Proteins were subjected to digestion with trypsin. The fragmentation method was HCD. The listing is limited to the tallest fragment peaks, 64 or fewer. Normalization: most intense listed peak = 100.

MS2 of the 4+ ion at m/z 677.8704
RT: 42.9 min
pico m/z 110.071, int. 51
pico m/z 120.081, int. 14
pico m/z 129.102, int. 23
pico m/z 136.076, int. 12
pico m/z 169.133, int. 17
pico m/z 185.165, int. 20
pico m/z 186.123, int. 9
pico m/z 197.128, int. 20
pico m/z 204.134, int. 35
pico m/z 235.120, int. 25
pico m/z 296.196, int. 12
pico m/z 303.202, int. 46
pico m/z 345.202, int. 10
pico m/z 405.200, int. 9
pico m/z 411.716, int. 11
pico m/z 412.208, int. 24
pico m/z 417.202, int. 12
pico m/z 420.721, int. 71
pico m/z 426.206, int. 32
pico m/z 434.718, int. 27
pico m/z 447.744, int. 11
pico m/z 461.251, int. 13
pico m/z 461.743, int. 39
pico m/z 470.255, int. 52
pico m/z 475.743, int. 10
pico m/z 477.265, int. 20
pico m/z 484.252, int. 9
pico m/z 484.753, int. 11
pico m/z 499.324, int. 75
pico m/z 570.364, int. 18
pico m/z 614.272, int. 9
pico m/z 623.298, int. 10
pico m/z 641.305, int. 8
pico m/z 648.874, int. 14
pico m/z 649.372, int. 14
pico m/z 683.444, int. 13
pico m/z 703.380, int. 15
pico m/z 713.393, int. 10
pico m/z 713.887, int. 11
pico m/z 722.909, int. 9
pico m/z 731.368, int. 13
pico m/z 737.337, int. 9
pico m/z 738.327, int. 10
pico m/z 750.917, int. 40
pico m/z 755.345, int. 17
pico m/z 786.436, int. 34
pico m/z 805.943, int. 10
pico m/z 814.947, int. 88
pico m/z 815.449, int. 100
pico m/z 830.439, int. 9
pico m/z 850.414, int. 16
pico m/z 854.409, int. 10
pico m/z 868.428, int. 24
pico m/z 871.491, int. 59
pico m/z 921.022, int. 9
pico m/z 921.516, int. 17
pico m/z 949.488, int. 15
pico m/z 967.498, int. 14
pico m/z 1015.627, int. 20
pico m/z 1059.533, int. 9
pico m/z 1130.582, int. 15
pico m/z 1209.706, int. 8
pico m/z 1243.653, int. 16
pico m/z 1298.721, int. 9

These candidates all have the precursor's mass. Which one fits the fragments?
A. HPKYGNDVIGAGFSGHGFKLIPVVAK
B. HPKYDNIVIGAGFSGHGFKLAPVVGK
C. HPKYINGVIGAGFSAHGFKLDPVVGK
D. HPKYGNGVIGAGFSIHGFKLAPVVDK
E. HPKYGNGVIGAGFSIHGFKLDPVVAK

B

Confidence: 99%
Peaks accounted for: 204.134 [y2] | 303.202 [y3] | 499.324 [y5] | 570.364 [y6] | 683.444 [y7] | 1015.627 [y10] | 1209.706 [y12] | 648.874 [y13++] | 750.917 [y15++] | 786.436 [y16++] | 814.947 [y17++] | 871.491 [y18++] | 921.022 [y19++] | 235.120 [b2] | 641.305 [b5] | 755.345 [b6] | 868.428 [b7] | 434.718 [b7++] | 967.498 [b8] | 484.252 [b8++] | 129.102 [y1-H2O] | 186.123 [y2-H2O] | 713.887 [y14-NH3++] | 805.943 [y17-H2O++] | 345.202 [b3-H2O] | 623.298 [b5-H2O] | 737.337 [b6-H2O] | 738.327 [b6-NH3] | 850.414 [b7-H2O] | 426.206 [b7-NH3++] | 475.743 [b8-NH3++] | 169.133 [internal PV-CO] | 197.128 [internal PV] | 296.196 [internal PVV] | 731.368 [internal PKYDNI] | 110.071 [imm. H] | 120.081 [imm. F] | 136.076 [imm. Y] | 649.372 [y13++ isotope] | 815.449 [y17++ isotope] | 921.516 [y19++ isotope]